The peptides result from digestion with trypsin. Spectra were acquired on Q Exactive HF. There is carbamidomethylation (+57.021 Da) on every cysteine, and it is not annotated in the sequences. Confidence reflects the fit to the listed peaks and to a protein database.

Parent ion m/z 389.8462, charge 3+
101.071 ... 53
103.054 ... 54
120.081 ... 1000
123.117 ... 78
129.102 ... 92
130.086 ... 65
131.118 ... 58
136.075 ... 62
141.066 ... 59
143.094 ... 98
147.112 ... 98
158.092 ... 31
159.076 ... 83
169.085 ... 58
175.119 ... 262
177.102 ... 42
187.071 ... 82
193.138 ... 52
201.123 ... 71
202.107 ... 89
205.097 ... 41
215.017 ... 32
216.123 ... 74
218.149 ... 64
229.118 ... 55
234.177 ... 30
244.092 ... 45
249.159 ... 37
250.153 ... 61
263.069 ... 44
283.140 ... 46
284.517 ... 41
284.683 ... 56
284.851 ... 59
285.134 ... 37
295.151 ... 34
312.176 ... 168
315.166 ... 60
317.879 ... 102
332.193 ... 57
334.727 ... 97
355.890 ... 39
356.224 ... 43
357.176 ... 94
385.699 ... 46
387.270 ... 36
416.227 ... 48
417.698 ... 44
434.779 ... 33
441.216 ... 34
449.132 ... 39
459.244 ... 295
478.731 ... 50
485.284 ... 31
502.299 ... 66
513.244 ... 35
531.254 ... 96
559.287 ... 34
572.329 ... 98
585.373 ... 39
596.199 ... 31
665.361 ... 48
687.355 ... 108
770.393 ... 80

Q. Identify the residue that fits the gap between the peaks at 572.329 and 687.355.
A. The two peaks differ by 115.026; this matches aspartate (D), residue mass 115.027.

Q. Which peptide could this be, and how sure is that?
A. FGEM(ox)DIFHR
Match confidence: near certain, 99%

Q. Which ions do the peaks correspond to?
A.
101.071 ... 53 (none)
103.054 ... 54 (none)
120.081 ... 1000 (imm F)
123.117 ... 78 (none)
129.102 ... 92 (none)
130.086 ... 65 (none)
131.118 ... 58 (none)
136.075 ... 62 (none)
141.066 ... 59 (none)
143.094 ... 98 (none)
147.112 ... 98 (none)
158.092 ... 31 (y1-17)
159.076 ... 83 (GE-28 internal)
169.085 ... 58 (none)
175.119 ... 262 (y1)
177.102 ... 42 (a2)
187.071 ... 82 (GE internal)
193.138 ... 52 (none)
201.123 ... 71 (DI-28 internal)
202.107 ... 89 (none)
205.097 ... 41 (b2)
215.017 ... 32 (none)
216.123 ... 74 (none)
218.149 ... 64 (none)
229.118 ... 55 (DI internal)
234.177 ... 30 (none)
244.092 ... 45 (none)
249.159 ... 37 (none)
250.153 ... 61 (none)
263.069 ... 44 (M(ox)D internal)
283.140 ... 46 (none)
284.517 ... 41 (none)
284.683 ... 56 (none)
284.851 ... 59 (none)
285.134 ... 37 (FH internal)
295.151 ... 34 (y2-17)
312.176 ... 168 (y2)
315.166 ... 60 (none)
317.879 ... 102 (none)
332.193 ... 57 (none)
334.727 ... 97 (none)
355.890 ... 39 (none)
356.224 ... 43 (none)
357.176 ... 94 (none)
385.699 ... 46 (y6-64^2)
387.270 ... 36 (none)
416.227 ... 48 (none)
417.698 ... 44 (y6^2)
434.779 ... 33 (none)
441.216 ... 34 (none)
449.132 ... 39 (GEM(ox)D internal)
459.244 ... 295 (y3)
478.731 ... 50 (none)
485.284 ... 31 (none)
502.299 ... 66 (none)
513.244 ... 35 (DIFH internal)
531.254 ... 96 (none)
559.287 ... 34 (none)
572.329 ... 98 (y4)
585.373 ... 39 (none)
596.199 ... 31 (b5)
665.361 ... 48 (none)
687.355 ... 108 (y5)
770.393 ... 80 (y6-64)

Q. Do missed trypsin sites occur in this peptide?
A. None were missed.